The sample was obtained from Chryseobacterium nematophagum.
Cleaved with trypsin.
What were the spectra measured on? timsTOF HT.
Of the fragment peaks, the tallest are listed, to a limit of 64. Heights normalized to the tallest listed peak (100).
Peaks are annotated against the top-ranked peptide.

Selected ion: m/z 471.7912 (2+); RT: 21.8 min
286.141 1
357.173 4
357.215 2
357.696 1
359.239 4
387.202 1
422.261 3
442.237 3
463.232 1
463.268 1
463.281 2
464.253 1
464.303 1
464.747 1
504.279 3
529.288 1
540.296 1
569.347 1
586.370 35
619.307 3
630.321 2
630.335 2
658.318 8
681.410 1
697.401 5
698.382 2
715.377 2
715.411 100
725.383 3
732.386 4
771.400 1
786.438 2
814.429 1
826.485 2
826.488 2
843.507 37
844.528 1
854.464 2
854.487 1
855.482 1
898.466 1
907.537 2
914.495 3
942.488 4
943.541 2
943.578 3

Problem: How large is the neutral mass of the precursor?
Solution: Computed: 941.568 Da. Method: (m/z − 1.00728) × 2.

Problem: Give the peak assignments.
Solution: b3 357.215, y3 359.239, y7^2 422.261, p-NH3^2 463.281, y5-NH3 569.347, y5 586.370, y6-H2O 697.401, y6-NH3 698.382, y6 715.411, y7-NH3 826.485, y7 843.507

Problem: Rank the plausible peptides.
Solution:
  VKENLIAR (probable, 90%)

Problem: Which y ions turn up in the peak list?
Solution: y3, y5, y6 and y7.

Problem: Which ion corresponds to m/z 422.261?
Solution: m/z 422.261 is due to y7^2, that is, the last 7 residues (KENLIAR), charge 2+.

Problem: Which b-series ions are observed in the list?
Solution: b3.

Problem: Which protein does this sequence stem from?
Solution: Cytidylate kinase (cmk, A0A3M7LD92), residues 175 to 182.